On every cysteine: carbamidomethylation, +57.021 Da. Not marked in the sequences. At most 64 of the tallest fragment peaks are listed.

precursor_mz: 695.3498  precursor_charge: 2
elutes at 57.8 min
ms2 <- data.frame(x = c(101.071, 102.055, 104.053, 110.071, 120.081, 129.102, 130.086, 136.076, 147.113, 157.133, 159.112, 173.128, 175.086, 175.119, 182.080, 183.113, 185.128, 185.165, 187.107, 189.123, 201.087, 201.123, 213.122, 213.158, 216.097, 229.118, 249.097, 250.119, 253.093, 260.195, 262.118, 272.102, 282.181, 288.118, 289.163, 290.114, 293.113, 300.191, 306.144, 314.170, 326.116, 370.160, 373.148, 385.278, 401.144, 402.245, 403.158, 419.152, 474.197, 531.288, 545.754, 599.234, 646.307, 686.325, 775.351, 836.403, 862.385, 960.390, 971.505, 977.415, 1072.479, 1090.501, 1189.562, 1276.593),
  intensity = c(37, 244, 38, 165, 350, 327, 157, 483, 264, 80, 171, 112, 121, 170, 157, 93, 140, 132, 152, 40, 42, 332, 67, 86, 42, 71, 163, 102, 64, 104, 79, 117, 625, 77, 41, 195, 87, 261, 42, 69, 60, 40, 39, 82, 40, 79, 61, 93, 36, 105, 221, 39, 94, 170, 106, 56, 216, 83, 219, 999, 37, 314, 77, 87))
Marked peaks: y(1) +R at 175.119, y(2) +N at 289.163, y(3) +L at 402.245, y(4) +E at 531.288, y(5) +D at 646.307, y(6) +E at 775.351, y(7) +S at 862.385, y(8) +N[Deamidated] at 977.415, y(9) +L at 1090.501, y(9)^2 at 545.754, y(10) +V at 1189.562, y(11) +S at 1276.593, b(2) +LS at 201.123, b(3) +V at 300.191, y(8)-NH3 at 960.390, y(9)-H2O at 1072.479, b(2)-H2O at 183.113, b(3)-H2O at 282.181, a(2) at 173.128, internal-SV-CO at 159.112, internal-VL-CO at 185.165, internal-SV at 187.107, internal-VL at 213.158, internal-LN[Deamidated] at 229.118, Imm-E at 102.055
Top candidate: LSVLN[Deamidated]SEDELNR [99%]
Error: +4.8 ppm
Protein match: Msx2-interacting protein (SPEN, Q96T58)
Protein positions: 1328-1339
Species: Homo sapiens
Neutral mass: 1388.685 Da
Stretches of unproven order: none

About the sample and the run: The sample is from Homo sapiens. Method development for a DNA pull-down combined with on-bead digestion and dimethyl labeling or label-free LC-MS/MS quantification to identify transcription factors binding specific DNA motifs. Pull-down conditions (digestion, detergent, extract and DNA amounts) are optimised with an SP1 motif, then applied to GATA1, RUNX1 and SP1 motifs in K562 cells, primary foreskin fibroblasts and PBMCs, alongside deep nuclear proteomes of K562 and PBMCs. Sample details: strain: K562; treatment: none (nuclear proteome); extract: nuclear extract, FASP digest; method: label-free, SAX fractionation; fraction: SAX pH 3. Enzyme used for proteolysis: trypsin. Which fragmentation method? HCD.